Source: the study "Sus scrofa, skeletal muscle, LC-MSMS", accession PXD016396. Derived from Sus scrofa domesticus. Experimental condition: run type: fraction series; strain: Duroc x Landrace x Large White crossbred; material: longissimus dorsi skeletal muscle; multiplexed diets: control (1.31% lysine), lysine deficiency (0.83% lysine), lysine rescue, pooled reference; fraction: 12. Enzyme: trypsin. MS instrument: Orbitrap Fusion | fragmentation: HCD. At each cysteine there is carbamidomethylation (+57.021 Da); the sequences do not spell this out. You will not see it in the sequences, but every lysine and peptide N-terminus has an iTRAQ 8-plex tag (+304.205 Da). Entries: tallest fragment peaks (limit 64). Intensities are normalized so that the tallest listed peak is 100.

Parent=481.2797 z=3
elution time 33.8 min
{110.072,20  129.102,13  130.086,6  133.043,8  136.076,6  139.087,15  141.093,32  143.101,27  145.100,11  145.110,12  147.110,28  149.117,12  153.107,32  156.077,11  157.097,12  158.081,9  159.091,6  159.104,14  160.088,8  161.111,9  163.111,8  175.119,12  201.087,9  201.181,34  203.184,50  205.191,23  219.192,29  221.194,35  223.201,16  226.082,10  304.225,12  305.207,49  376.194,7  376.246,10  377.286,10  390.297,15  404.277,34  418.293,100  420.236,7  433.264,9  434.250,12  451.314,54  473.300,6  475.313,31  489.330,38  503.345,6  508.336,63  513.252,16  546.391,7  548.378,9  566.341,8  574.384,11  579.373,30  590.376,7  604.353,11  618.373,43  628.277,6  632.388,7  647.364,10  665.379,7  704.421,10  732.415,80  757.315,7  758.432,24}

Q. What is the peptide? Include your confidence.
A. IAENMAGK (confidence 0.99)

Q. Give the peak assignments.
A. b1 = 418.293, b4 = 732.415, y2 = 508.336, y1 = 451.314, b3 = 618.373, b2 = 489.330, y3 = 579.373, a1 = 390.297, a4 = 704.421, a3 = 590.376

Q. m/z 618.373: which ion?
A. For m/z 618.373, the assignment is b3: the first 3 residues (IAE), charge 1+.